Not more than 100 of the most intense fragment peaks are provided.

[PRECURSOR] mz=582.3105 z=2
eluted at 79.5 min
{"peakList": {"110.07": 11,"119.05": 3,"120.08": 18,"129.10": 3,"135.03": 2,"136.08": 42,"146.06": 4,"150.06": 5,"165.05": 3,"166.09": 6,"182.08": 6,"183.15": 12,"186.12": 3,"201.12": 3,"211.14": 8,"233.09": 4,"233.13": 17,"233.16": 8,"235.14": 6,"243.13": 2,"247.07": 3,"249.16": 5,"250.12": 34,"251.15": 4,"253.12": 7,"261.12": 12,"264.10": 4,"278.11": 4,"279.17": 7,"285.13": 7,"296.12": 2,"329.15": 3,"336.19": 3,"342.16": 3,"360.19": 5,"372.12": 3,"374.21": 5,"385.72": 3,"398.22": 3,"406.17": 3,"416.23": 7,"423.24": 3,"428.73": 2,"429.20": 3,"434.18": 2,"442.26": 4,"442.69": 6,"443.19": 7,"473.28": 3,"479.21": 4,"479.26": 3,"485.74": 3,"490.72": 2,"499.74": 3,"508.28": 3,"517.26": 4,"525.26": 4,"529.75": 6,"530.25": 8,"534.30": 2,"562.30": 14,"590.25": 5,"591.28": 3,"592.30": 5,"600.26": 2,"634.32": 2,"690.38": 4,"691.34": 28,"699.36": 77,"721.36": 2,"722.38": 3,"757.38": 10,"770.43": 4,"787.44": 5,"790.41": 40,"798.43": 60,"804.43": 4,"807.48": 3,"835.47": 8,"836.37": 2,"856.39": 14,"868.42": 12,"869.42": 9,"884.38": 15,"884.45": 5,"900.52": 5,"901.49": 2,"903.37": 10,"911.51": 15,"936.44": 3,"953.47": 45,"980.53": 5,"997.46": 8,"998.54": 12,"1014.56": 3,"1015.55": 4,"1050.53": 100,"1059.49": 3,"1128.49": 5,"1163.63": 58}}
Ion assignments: 150.06 y1; 264.10 y2; 634.32 y5; 691.34 y6; 790.41 y7; 953.47 y8; 1050.53 y9; 211.14 b2; 374.21 b3; 473.28 b4; 787.44 b7; 900.52 b8; 1014.56 b9; 247.07 y2-NH3; 936.44 y8-NH3; 517.26 y9-NH3 2+; 183.15 a2; 360.19 int PYV; 136.08 imm Y
ID: LPYVGKELNM, firm, 99%
Modified residues: none
Molecular formula: C53H86N12O15S
Explained intensity: 33%
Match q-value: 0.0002
Protein match: Serpin B6 (SERPINB6, P35237)
Residues: 221-230
Taxon: Homo sapiens
Neutral mass: 1162.606 Da
Order not shown by the fragments: K6-E7

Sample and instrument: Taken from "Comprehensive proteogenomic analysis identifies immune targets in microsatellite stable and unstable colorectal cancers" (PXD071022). Sample organism: Homo sapiens. Experimental condition: material: primary tumor tissue (large intestine); clinical group: colorectal adenocarcinoma; extract: HLA class I peptides (W6/32 immunoprecipitation). There was no protease digestion in this experiment. Recorded on Orbitrap Ascend.